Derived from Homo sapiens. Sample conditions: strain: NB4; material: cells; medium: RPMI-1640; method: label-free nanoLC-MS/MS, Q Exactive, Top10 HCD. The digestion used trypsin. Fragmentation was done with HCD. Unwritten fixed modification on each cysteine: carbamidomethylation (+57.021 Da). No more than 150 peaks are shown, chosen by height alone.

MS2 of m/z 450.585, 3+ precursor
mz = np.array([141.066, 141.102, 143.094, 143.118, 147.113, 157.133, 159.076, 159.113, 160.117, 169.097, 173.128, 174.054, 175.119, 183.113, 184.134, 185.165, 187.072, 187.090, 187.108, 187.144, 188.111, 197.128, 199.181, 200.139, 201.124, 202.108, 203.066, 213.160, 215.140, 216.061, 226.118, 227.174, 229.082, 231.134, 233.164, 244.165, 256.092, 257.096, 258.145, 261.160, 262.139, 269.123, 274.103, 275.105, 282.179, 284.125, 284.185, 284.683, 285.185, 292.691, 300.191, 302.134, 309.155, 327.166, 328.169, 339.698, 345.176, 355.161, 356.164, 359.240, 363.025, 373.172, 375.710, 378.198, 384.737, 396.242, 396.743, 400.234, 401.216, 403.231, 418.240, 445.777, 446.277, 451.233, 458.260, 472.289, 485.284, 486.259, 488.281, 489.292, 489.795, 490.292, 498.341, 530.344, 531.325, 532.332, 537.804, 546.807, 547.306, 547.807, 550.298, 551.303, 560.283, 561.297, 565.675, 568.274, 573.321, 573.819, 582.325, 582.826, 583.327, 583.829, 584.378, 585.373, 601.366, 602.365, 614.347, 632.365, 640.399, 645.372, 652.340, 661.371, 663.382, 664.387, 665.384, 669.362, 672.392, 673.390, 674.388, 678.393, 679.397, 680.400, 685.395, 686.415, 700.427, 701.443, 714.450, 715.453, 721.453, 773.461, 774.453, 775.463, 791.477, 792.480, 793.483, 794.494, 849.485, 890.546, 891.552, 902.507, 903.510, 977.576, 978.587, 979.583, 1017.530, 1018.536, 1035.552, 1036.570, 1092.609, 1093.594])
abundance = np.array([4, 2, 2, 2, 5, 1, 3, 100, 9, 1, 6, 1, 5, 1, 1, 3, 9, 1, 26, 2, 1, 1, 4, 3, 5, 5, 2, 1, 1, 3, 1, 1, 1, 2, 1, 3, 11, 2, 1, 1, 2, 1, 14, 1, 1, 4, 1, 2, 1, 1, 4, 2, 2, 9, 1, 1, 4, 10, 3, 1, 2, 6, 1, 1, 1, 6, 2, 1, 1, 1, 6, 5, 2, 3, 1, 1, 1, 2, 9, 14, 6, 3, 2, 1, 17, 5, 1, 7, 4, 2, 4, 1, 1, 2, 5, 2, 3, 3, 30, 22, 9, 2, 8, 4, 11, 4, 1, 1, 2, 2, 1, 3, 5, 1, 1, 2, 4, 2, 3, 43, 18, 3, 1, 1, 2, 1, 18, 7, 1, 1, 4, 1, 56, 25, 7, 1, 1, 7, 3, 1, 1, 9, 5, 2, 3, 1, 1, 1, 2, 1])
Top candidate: SVADSVLFLRDK (prob. 99%)
Formula: C60H100N16O19
Explained intensity: 73%
Bonds covered: 10 of 11
Fragment ions: y1 (147.113); internal AD-CO (159.076); a2 (159.113); a2 M+1 (160.117); b2-H2O (169.097); internal VL-CO (185.165); internal AD (187.072); b2 (187.108); b2 M+1 (188.111); internal DS (203.066); internal VL (213.160); internal LF-CO (233.164); internal ADS-H2O (256.092); internal ADS-H2O M+1 (257.096); b3 (258.145); internal LF (261.160); y2 (262.139); internal ADS (274.103); internal ADS M+1 (275.105); internal SVL-H2O (282.179); internal DSV-H2O (284.125); internal SVL (300.191); internal DSV (302.134); y5++ (339.698); a4 (345.176); b4-H2O (355.161); b4-H2O M+1 (356.164); b4 (373.172); y6++ (396.242); y6++ M+1 (396.743); y3-H2O (400.234); y3-NH3 (401.216); y3 (418.240); y7++ (445.777); y7++ M+1 (446.277); y8++ (489.292); y8++ M+1 (489.795); y8++ M+2 (490.292); internal LFLR (530.344); y4 (531.325); y4 M+1 (532.332); y9-H2O++ (537.804); y9++ (546.807); y9++ M+1 (547.306); y9++ M+2 (547.807); y10-H2O++ (573.321); y10-H2O++ M+1 (573.819); y10++ (582.325); y10++ M+1 (582.826); y10++ M+2 (583.327); y10++ M+3 (583.829); y5-NH3 (661.371); y5 (678.393); y5 M+1 (679.397); y5 M+2 (680.400); y6-H2O (773.461); y6-NH3 (774.453); y6-NH3 M+1 (775.463); y6 (791.477); y6 M+1 (792.480); y6 M+2 (793.483); y7 (890.546); y7 M+1 (891.552); y8 (977.576); y8 M+1 (978.587); y8 M+2 (979.583); y9 (1092.609)